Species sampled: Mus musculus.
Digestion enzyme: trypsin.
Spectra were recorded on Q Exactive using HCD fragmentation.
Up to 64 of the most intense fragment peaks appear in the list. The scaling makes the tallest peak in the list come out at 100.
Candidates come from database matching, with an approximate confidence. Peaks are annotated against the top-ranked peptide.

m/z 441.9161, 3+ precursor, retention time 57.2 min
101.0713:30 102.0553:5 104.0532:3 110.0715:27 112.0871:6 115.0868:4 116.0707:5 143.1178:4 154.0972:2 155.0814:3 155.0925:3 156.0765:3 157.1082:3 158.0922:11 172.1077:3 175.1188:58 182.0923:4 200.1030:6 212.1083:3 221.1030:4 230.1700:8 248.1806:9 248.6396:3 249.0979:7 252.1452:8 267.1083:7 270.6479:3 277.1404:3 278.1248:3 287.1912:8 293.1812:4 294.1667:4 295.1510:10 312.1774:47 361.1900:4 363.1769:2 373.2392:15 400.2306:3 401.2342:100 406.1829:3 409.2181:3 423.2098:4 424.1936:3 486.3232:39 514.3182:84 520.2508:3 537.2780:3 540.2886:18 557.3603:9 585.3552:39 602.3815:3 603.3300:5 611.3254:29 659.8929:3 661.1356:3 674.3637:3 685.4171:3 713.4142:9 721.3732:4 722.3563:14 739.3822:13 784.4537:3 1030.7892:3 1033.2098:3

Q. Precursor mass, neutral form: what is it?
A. Result 1322.726 Da; calc: (m/z − 1.00728) × 3.

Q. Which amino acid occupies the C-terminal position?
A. Residue: arginine (R).

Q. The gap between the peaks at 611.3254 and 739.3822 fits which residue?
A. Here the gap is 128.0568, a match for glutamine (Q) with its residue mass of 128.0586.

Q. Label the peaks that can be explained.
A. imm Q = 101.0713, imm E = 102.0553, imm H = 110.0715, imm R-17 = 112.0871, y(1)-18 = 157.1082, y(1)-17 = 158.0922, internal AQ-28 = 172.1077, y(1) = 175.1188, internal AQ = 200.1030, y(3)-18^2+ = 212.1083, intact tag = 230.1700, internal EH-18 = 249.0979, internal EH = 267.1083, y(4)^2+ = 270.6479, b(1) = 287.1912, y(2)-18 = 294.1667, y(2)-17 = 295.1510, y(2) = 312.1774, y(6)-18^2+ = 361.1900, a(2) = 373.2392, b(2) = 401.2342, y(3)-18 = 423.2098, y(3)-17 = 424.1936, a(3) = 486.3232, b(3) = 514.3182, y(4) = 540.2886, a(4) = 557.3603, b(4) = 585.3552, y(5) = 611.3254, a(5) = 685.4171, b(5) = 713.4142, y(6)-18 = 721.3732, y(6)-17 = 722.3563, y(6) = 739.3822, b(6) = 784.4537

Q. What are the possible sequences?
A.
1. [TMT6plex]-GNLAQAVEHR - almost certain

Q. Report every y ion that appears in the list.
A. y1, y2, y4, y5 and y6.

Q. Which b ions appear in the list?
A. b1, b2, b3, b4, b5 and b6.